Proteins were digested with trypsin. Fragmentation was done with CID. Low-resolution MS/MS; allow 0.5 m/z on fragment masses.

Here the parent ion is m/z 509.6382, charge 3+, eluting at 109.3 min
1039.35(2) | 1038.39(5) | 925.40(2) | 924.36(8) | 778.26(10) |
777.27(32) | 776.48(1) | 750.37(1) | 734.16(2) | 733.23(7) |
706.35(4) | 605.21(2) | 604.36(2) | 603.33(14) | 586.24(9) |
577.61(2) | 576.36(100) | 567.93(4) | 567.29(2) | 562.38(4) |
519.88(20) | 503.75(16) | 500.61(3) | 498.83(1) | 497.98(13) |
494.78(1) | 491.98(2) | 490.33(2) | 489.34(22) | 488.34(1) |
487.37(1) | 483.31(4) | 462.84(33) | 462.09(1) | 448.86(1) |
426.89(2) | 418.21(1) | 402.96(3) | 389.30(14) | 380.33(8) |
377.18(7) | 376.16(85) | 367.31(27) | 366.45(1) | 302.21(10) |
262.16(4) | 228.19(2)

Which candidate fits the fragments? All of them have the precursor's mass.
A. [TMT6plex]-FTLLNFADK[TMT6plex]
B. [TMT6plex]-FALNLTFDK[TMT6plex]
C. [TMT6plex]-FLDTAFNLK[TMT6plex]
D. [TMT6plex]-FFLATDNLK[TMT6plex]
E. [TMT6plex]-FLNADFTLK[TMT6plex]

C

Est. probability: 0.99
Ion assignments:
376.16	y1
489.34	y2
603.33	y3
302.21	y3(2+)
750.37	y4
377.18	b1
706.35	b4
777.27	b5
389.30	b5(2+)
924.36	b6
462.84	b6(2+)
1038.39	b7
519.88	b7(2+)
576.36	b8(2+)
586.24	y3-NH3
367.31	y4-NH3(2+)
380.33	b5-H2O(2+)
503.75	prec-H2O(3+)
604.36	y3 13C
778.26	b5 13C
925.40	b6 13C
1039.35	b7 13C